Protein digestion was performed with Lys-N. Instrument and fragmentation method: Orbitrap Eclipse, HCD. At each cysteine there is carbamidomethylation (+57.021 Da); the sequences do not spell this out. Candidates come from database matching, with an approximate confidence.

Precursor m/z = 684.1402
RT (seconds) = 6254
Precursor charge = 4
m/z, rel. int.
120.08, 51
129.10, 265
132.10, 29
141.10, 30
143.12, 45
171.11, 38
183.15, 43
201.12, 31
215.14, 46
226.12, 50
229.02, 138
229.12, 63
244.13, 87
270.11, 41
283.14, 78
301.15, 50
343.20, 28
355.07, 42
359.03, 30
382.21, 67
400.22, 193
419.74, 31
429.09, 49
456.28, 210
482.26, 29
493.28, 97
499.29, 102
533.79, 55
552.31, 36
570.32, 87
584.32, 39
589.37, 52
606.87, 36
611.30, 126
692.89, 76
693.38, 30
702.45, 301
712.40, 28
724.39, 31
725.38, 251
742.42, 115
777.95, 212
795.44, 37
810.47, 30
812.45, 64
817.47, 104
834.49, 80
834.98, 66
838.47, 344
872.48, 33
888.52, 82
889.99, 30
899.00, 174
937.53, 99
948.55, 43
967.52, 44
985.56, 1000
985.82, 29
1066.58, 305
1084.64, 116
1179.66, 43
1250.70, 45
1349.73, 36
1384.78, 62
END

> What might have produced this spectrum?
  KDIVPGDIVEIAVGDKVPADIRLTSI	confident

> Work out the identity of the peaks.
y1 132.10
y5 589.37
y6 702.45
y7 817.47
y8 888.52
y9 985.56
y9(2+) 493.28
y10 1084.64
y11(2+) 606.87
y13 1384.78
y13(2+) 692.89
y14(2+) 742.42
y15(2+) 777.95
y16(2+) 834.49
y17(2+) 899.00
y18(2+) 948.55
b2 244.13
b4 456.28
b7 725.38
b8 838.47
b8(2+) 419.74
b9 937.53
b10 1066.58
b10(2+) 533.79
b11 1179.66
b12 1250.70
y2-H2O 201.12
y17-H2O(2+) 889.99
b2-H2O 226.12
a8 810.47
internal AV-CO 143.12
internal AV 171.11
internal LT 215.14
internal DI 229.12
internal PGD 270.11
internal GDK 301.15
internal DKV 343.20
internal VGDK 400.22
internal PGDIV 482.26

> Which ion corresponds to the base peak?
Peak at m/z 985.56, assigned y9: the last 9 residues (PADIRLTSI), charge 1+.

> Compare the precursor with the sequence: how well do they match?
Using the theoretical m/z of 684.1404, one obtains an error of -0.3 ppm.